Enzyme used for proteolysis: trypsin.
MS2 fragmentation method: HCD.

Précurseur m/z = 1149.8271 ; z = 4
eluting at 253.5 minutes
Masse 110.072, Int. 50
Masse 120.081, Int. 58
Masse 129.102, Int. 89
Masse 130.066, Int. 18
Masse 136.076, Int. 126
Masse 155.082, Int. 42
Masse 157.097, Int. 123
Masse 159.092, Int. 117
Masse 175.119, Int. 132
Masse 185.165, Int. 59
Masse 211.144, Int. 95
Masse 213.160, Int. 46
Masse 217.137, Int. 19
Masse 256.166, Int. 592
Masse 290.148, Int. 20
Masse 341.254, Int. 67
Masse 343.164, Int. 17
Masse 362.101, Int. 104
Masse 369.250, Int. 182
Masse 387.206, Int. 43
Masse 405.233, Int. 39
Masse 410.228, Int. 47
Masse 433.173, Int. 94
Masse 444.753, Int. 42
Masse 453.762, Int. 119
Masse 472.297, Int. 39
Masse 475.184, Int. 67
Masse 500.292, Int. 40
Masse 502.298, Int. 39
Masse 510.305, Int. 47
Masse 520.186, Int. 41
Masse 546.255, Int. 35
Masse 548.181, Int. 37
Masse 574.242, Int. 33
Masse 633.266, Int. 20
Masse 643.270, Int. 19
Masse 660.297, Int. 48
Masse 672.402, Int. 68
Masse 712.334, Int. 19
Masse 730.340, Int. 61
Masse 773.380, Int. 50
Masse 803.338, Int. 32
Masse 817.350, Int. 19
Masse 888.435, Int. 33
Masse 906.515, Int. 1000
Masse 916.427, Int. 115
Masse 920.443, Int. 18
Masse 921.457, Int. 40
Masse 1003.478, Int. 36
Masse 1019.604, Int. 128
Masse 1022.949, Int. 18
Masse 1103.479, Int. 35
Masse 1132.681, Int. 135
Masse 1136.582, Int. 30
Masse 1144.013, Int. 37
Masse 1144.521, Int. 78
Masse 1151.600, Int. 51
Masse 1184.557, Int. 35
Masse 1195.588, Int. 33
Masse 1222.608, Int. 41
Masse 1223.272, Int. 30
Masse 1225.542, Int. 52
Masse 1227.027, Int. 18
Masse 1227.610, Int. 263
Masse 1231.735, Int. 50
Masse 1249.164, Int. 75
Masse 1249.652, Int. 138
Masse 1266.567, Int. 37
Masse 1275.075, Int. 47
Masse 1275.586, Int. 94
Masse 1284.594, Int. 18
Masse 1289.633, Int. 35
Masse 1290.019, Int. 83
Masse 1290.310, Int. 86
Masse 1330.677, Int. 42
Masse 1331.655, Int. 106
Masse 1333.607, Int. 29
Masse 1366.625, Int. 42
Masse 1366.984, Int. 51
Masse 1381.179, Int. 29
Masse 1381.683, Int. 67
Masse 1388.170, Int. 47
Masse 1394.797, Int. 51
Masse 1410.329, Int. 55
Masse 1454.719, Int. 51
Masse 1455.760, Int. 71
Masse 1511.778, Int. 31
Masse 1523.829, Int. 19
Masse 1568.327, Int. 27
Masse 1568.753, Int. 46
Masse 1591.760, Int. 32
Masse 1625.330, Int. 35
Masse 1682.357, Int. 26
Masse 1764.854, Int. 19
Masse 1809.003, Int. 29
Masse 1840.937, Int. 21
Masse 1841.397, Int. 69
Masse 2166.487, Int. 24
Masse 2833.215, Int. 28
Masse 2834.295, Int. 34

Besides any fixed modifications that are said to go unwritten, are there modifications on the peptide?
No, none.

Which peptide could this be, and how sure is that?
GVVIMDDWPGYDLNLFTYPQHYYGDLEYVLIPHGIIVDR - 99%

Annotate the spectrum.
110.072,Imm-H
120.081,Imm-F
129.102,a_2
136.076,Imm-Y
155.082,internal-PG
157.097,b_2
159.092,Imm-W
175.119,y_1
185.165,internal-VI-CO
211.144,internal-IP
213.160,internal-VI
256.166,b_3
290.148,y_2
341.254,a_4
343.164,internal-DLN
362.101,internal-MDD
369.250,b_4
405.233,y_7++
433.173,internal-PGYD
444.753,y_8-H2O++
453.762,y_8++
472.297,a_5
475.184,internal-IMDD
500.292,b_5
502.298,y_4
510.305,y_9++
546.255,internal-PGYDL
548.181,internal-MDDW
660.297,internal-PGYDLN
672.402,y_6
712.334,b_7-H2O
730.340,b_7
906.515,y_8
916.427,b_8
1019.604,y_9
1132.681,y_10
1136.582,y_19++
1227.610,y_31+++
1231.735,y_11
1249.164,y_21++
1289.633,y_32+++
1330.677,y_22++
1381.179,y_23++
1381.683,y_23++ isotope
1394.797,y_12
1454.719,y_24++
1523.829,y_13
1568.327,y_26++
1682.357,y_28++
1809.003,y_16
1840.937,y_31++